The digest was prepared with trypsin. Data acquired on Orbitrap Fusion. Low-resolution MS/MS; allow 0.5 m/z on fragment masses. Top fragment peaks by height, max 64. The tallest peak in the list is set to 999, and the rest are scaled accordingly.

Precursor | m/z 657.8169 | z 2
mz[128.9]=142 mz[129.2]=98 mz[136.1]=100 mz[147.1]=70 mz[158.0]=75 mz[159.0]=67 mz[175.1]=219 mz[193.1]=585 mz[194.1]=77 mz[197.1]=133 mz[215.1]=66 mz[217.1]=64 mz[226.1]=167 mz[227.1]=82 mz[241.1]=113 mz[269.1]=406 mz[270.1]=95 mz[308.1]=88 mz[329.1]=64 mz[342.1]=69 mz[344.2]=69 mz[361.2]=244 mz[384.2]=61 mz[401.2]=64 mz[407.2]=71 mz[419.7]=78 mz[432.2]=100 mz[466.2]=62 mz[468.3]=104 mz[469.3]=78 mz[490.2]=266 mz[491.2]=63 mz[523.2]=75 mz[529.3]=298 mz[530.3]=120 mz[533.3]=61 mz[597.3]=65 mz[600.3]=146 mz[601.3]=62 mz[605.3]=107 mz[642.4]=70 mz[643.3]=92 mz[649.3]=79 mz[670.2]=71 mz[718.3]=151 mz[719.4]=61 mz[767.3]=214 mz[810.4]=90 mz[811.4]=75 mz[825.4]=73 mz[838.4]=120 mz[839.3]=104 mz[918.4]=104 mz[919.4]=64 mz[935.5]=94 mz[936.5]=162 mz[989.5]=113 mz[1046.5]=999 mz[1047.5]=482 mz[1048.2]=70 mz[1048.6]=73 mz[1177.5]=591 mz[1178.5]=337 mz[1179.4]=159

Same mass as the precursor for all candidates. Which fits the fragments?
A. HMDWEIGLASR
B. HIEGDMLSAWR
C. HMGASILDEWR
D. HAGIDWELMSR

Answer: C
Ion matches (b and y): 6 for A, 7 for B, 12 for C and 4 for D.

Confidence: 99%
Annotated peaks: 175.1 y1, 361.2 y2, 490.2 y3, 605.3 y4, 718.3 y5, 918.4 y7, 989.5 y8, 1046.5 y9, 1177.5 y10, 269.1 b2, 597.3 b6, 825.4 b8, 158.0 y1-NH3, 344.2 y2-NH3, 407.2 y6-H2O²⁺, 308.1 b3-H2O, 466.2 b5-H2O, 241.1 a2, 491.2 y3 M+1, 719.4 y5 M+1, 919.4 y7 M+1, 1047.5 y9 M+1, 1178.5 y10 M+1